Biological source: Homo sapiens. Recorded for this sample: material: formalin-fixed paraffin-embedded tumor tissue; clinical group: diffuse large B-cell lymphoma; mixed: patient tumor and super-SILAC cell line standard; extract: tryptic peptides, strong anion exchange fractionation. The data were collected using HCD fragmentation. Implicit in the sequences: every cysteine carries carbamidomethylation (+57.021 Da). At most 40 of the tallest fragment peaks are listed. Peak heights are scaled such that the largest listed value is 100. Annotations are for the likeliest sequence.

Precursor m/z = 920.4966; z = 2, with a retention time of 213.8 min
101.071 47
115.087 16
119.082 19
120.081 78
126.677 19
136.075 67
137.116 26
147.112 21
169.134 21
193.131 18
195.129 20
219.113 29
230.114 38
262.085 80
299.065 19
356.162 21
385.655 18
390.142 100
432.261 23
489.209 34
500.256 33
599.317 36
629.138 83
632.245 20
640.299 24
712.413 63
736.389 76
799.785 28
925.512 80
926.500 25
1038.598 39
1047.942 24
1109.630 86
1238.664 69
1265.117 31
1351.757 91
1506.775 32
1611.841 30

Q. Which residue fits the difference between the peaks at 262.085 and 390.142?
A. The separation is 128.057, consistent with glutamine (Q) at residue mass 128.059.

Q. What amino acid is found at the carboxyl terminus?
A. Residue: asparagine (N).

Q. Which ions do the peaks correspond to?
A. 101.071 -> imm Q; 230.114 -> y2; 262.085 -> b2; 390.142 -> b3; 489.209 -> b4; 500.256 -> y4; 599.317 -> y5; 712.413 -> y6; 925.512 -> y8; 1038.598 -> y9; 1109.630 -> y10; 1238.664 -> y11; 1351.757 -> y12

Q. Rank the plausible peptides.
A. TCQVLEALNVLVNRPN - high

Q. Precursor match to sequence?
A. The mass error is +6.2 ppm, as the calculated m/z is 920.4909.